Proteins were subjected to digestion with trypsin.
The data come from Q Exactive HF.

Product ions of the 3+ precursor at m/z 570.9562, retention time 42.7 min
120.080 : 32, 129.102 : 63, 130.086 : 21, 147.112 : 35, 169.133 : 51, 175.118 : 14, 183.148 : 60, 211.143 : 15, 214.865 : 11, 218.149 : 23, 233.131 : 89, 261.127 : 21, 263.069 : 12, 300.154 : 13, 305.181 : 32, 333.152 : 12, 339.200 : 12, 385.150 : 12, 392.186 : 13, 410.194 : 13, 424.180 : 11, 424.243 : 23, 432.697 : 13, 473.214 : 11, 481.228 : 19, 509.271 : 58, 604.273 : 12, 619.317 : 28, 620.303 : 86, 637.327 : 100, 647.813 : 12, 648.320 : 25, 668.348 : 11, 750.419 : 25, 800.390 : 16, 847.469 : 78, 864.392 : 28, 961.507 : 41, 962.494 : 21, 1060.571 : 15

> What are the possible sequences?
M[Oxidation]LDM[Oxidation]KVNPIQGFSAK
Posterior probability: 99%
Other contenders: none

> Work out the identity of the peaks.
mz,ion
147.112,y(1)
218.149,y(2)
305.181,y(3)
509.271,y(5)
637.327,y(6)
750.419,y(7)
847.469,y(8)
424.243,y(8) 2+
961.507,y(9)
1060.571,y(10)
668.348,y(12) 2+
261.127,b(2)
864.392,b(7)
432.697,b(7) 2+
481.228,b(8) 2+
129.102,y(1)-H2O
130.086,y(1)-NH3
619.317,y(6)-H2O
620.303,y(6)-NH3
800.390,b(7)-CH4SO
424.180,b(7)-NH3 2+
233.131,a(2)
183.148,internal PI-CO
211.143,internal PI
263.069,internal DM[Oxidation]
333.152,internal QGF
339.200,internal PIQ
120.080,imm F

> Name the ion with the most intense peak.
The ion y(6) accounts for m/z 637.327: the last 6 residues (QGFSAK), charge 1+.

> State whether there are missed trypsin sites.
1, after K5.